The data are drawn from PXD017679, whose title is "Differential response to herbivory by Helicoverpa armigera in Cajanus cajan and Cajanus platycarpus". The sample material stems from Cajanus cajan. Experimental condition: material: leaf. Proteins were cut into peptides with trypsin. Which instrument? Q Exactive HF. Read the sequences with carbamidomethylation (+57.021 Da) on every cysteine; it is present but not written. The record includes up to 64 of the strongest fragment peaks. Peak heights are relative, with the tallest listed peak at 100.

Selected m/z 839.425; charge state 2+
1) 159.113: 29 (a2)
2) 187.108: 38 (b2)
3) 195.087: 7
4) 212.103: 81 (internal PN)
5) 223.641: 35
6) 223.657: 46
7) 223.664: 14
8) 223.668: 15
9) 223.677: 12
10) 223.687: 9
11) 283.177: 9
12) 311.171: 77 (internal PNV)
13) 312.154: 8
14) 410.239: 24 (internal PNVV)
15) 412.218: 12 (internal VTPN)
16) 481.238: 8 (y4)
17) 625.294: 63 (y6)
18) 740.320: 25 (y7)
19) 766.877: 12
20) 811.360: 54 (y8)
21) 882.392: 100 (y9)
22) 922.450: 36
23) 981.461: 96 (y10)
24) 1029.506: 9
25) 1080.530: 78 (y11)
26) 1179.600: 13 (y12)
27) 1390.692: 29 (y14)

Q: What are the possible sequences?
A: SVTPNVVVAADGSGNYK
Estimated confidence: almost certain, 99%

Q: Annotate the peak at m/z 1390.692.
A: The identity of the m/z 1390.692 peak is y14: the last 14 residues (PNVVVAADGSGNYK), charge 1+.